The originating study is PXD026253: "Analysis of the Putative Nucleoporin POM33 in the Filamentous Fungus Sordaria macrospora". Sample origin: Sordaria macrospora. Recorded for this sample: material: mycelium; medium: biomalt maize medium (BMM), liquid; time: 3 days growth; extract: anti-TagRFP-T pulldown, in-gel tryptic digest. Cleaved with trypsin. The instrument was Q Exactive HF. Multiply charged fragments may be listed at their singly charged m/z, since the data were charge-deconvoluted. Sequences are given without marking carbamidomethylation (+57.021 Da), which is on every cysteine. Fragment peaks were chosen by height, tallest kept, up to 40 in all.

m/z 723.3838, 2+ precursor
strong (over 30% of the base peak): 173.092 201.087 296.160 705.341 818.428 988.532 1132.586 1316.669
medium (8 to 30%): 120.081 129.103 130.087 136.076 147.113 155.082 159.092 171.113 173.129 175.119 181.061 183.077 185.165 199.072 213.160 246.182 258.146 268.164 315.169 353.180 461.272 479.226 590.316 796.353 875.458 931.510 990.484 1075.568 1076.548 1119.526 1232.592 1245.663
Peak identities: 129.103 = y1-18 | 130.087 = y1-17 | 147.113 = y1 | 171.113 = internal LG | 173.092 = a2 | 183.077 = b2-18 | 201.087 = b2 | 246.182 = y2 | 258.146 = internal LGS | 296.160 = b3-18 | 315.169 = internal SQV | 353.180 = b4-18 | 461.272 = y4 | 590.316 = y5 | 705.341 = y6 | 818.428 = y7 | 931.510 = y8 | 988.532 = y9 | 1075.568 = y10 | 1132.586 = y11 | 1245.663 = y12
Top hit: EALGSGIIDESQVK [0.90]
PTMs: none; Theoretical neutral mass: 1444.7409 Da; Precursor mass error: +8.4 ppm; Share of listed intensity explained: 69%; Protein: PH domain-containing protein (SMACR_01261, A0A8S8ZXG5); Residues: 711-724; Observed mass: 1444.753 Da; Order not fixed by the main ion series: E1-A2, S11-Q12